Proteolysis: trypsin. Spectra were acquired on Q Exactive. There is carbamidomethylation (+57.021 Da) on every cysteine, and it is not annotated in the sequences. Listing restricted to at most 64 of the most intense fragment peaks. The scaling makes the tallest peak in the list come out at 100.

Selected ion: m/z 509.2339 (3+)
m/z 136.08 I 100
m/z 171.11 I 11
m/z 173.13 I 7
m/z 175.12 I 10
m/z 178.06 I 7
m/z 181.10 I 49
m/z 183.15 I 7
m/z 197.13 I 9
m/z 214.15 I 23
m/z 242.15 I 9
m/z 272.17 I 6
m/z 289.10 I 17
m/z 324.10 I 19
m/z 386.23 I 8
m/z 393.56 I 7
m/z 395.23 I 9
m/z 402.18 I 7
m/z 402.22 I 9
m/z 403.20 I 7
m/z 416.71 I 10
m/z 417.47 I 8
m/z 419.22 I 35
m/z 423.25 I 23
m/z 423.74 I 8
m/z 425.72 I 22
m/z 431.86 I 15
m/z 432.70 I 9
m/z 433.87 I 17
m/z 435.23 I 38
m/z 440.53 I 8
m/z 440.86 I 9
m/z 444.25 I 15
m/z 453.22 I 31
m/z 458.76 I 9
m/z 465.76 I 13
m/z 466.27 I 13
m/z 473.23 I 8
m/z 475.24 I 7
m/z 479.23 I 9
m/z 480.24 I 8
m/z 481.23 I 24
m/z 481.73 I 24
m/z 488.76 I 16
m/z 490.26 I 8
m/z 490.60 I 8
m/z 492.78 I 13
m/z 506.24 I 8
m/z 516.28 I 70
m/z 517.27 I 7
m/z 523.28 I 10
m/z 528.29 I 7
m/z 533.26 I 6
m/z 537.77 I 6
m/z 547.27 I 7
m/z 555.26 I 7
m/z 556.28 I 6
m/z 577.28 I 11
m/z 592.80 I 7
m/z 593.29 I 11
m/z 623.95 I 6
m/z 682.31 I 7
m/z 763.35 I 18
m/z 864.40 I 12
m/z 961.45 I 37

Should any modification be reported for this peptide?
No reportable modification.

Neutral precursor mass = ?
Mass (neutral) 1524.680 Da, computed as (m/z − 1.00728) × 3.

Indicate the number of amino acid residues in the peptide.
The peptide has 12 residues.

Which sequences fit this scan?
YCQLPTGECNKR
Est. probability: 0.99

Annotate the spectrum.
- imm. Y, 136.08
- y1+, 175.12
- b2+, 324.10
- internal CQL, 402.18
- y7++, 432.70
- y8++, 481.23
- y8++ isotope, 481.73
- y9++, 537.77
- y4+, 577.28
- y10-H2O++, 592.80
- y10-NH3++, 593.29
- b6+, 763.35
- y7+, 864.40
- y8+, 961.45

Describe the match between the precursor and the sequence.
Calculated m/z: 509.2344; error: -1.0 ppm.

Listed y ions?
y1, y4, y7, y8 and y9.